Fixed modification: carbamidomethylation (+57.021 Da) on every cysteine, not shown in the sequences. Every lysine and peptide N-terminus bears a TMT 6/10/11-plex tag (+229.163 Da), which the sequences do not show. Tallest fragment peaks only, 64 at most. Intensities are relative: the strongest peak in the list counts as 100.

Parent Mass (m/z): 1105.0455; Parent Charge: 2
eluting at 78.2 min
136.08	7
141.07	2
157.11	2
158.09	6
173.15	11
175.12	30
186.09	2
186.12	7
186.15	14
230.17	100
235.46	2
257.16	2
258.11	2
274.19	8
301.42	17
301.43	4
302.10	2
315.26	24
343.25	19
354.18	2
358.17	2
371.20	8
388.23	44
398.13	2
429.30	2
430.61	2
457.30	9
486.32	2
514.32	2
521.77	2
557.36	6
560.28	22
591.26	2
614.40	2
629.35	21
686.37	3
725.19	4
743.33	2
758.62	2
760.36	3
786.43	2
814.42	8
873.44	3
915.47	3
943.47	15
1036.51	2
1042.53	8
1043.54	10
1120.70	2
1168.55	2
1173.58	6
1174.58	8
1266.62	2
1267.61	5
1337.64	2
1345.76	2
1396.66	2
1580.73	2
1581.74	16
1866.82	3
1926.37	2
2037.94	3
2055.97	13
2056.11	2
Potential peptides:
  INGDGQEVMYLAEGDNVR (confidence 0.99)
Molecular formula: C90[13C]4H150N25[15N]O33S | Calculated mass: 2208.0684 Da | Matched intensity: 75% | Bond coverage: 15 of 17 | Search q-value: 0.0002 | Order not shown by the fragments: A12-E13, G14-D15
Fragment assignments: {"y1": 175.12, "y2": 274.19, "y3": 388.23, "y5": 560.28, "y7": 760.36, "y8": 873.44, "y9": 1036.51, "y11": 1266.62, "y14": 1580.73, "y17": 1866.82, "b1": 343.25, "b2": 457.30, "b3": 514.32, "b4": 629.35, "b5": 686.37, "b6": 814.42, "b7": 943.47, "b8": 1042.53, "b9": 1173.58, "y1-H2O": 157.11, "y1-NH3": 158.09, "y2-NH3": 257.16, "y3-NH3": 371.20, "y7-NH3": 743.33, "a1": 315.26, "a2": 429.30, "a3": 486.32, "a6": 786.43, "a7": 915.47, "internal GQ": 186.09, "internal QE": 258.11, "internal EGD": 302.10, "imm Y": 136.08, "cleaved tag": 230.17, "b8 isotope": 1043.54, "b9 isotope": 1174.58}

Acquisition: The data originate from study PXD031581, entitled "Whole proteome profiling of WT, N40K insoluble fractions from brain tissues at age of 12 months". The material is from Mus musculus. Peptides were produced with trypsin as the protease. Fragmentation: HCD; instrument: Q Exactive HF.